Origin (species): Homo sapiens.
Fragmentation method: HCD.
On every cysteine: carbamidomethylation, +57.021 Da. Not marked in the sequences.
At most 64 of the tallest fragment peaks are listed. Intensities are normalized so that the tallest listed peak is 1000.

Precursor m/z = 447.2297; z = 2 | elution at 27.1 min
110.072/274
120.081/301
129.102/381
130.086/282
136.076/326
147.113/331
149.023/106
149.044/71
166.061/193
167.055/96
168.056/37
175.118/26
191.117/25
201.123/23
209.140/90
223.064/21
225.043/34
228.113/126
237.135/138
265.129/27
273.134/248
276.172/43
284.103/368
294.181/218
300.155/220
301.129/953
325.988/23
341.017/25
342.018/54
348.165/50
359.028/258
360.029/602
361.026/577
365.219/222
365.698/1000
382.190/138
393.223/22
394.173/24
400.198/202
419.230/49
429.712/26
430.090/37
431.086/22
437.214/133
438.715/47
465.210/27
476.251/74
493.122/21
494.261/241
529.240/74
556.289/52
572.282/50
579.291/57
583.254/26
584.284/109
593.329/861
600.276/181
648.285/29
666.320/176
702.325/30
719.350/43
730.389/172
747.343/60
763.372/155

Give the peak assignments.
147.113 -> y1, 294.181 -> y2, 365.219 -> y3, 494.261 -> y4, 593.329 -> y5, 730.389 -> y6, 365.698 -> y6^2, 301.129 -> b2, 400.198 -> b3, 529.240 -> b4, 600.276 -> b5, 747.343 -> b6, 129.102 -> y1-H2O, 130.086 -> y1-NH3, 276.172 -> y2-H2O, 476.251 -> y4-H2O, 382.190 -> b3-H2O, 273.134 -> a2, 572.282 -> a5, 719.350 -> a6, 438.715 -> prec-NH3^2, 209.140 -> HV-CO internal, 237.135 -> HV internal, 300.155 -> VEA internal, 437.214 -> HVEA internal, 110.072 -> H immonium, 120.081 -> F immonium, 136.076 -> Y immonium

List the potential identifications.
* YHVEAFK (prob. 99%)